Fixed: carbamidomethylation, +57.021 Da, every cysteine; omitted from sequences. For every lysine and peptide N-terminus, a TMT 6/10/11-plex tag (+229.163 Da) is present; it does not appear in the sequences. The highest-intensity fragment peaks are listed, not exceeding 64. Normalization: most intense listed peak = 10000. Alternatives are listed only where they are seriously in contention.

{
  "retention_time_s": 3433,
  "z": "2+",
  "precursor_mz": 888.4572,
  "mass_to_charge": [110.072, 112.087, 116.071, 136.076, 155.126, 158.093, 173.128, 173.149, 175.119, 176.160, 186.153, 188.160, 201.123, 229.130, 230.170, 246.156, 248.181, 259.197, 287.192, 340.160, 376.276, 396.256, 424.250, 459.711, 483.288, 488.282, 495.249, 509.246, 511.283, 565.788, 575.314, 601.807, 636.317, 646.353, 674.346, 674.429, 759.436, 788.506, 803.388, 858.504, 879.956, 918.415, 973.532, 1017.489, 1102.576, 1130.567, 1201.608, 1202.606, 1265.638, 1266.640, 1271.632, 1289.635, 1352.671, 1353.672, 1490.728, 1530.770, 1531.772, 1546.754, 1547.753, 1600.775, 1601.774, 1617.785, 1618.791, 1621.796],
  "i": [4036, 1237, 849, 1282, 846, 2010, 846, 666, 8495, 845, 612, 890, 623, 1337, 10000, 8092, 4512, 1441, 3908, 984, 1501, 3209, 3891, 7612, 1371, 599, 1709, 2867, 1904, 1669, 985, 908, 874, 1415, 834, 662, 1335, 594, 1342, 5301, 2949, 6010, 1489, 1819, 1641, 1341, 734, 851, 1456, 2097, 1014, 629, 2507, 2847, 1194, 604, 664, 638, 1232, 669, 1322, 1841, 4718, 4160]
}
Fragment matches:
  175.119 y1 +R
  246.156 y2 +A
  488.282 y4 +IE
  575.314 y5 +S
  646.353 y6 +A
  759.436 y7 +L
  858.504 y8 +V
  973.532 y9 +D
  1102.576 y10 +E
  1265.638 y11 +Y
  1352.671 y12 +S
  287.192 b1 +G
  424.250 b2 +H
  511.283 b3 +S
  674.346 b4 +Y
  803.388 b5 +E
  918.415 b6 +D
  1017.489 b7 +V
  509.246 b7(2+)
  1130.567 b8 +L
  565.788 b8(2+)
  1201.608 b9 +A
  1530.770 b12 +SIE
  158.093 y1-17
  229.130 y2-17
  259.197 a1
  396.256 a2
  483.288 a3
  173.128 int SI-28
  201.123 int SI
  110.072 imm(H)
  112.087 imm(R-17)
  136.076 imm(Y)
  230.170 tag ion
  1202.606 b9+i
  1266.640 y11+i
  1353.672 y12+i
  1531.772 b12+i
Putative peptide: GHSYEDVLASIEAR
P(correct): 99%
Modified residues: only the fixed ones; Formula: C74[13C]4H123N20[15N]O26; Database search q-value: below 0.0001; Order not shown by the fragments: I11-E12

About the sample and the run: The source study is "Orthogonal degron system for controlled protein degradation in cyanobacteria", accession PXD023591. The material is from Synechococcus elongatus PCC 7942 = FACHB-805. Acetone precipitation, TFE-assisted reduction/alkylation, trypsin/LysC digestion, C18 StageTip cleanup, TMT labelling and pooling; nanoLC C18 125-min gradient on Q Exactive HF-X, top-15 HCD DDA. The sample: strain: PCC 7942; method: TMT labelling, nanoLC-MS/MS Q Exactive HF-X, HCD DDA; mixed conditions: uninduced, 2 h induced, 4 h induced degron system (3 replicates each). Proteolytic enzyme: trypsin.